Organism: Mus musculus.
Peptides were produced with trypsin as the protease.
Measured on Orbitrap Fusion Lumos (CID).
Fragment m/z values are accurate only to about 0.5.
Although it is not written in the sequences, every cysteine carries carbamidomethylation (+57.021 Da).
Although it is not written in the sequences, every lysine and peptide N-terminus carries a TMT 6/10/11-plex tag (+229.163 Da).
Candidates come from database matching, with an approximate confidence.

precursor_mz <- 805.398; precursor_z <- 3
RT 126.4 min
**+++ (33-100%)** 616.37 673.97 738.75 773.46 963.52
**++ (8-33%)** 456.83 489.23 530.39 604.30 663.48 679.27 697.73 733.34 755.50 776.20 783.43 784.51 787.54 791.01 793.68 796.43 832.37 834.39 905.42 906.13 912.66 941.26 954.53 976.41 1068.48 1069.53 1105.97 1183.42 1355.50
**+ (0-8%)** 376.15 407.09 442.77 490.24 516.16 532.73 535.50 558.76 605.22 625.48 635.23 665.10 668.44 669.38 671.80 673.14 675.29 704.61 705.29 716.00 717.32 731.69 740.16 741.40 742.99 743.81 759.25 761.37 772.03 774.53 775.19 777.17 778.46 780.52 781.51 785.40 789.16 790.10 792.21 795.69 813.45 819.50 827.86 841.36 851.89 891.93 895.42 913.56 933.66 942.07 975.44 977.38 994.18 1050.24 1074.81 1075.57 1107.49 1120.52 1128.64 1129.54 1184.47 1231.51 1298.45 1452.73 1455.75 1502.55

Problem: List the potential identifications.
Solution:
#1 REALNVFGDDYATEDGTGVR [almost certain]

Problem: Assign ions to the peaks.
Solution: 489.23: y5 | 604.30: y6 | 733.34: y7 | 834.39: y8 | 905.42: y9 | 1068.48: y10 | 1183.42: y11 | 1298.45: y12 | 1355.50: y13 | 1502.55: y14 | 813.45: b5 | 912.66: b6 | 456.83: b6++ | 530.39: b7++ | 616.37: b9++ | 673.97: b10++ | 755.50: b11++ | 791.01: b12++ | 841.36: b13++ | 963.52: b15++ | 1120.52: b19++ | 796.43: b5-NH3 | 832.37: b13-H2O++ | 954.53: b15-H2O++ | 906.13: b14++ or y17-H2O++ | 490.24: y5 isotope | 605.22: y6 isotope | 913.56: b6 isotope | 1069.53: y10 isotope | 1184.47: y11 isotope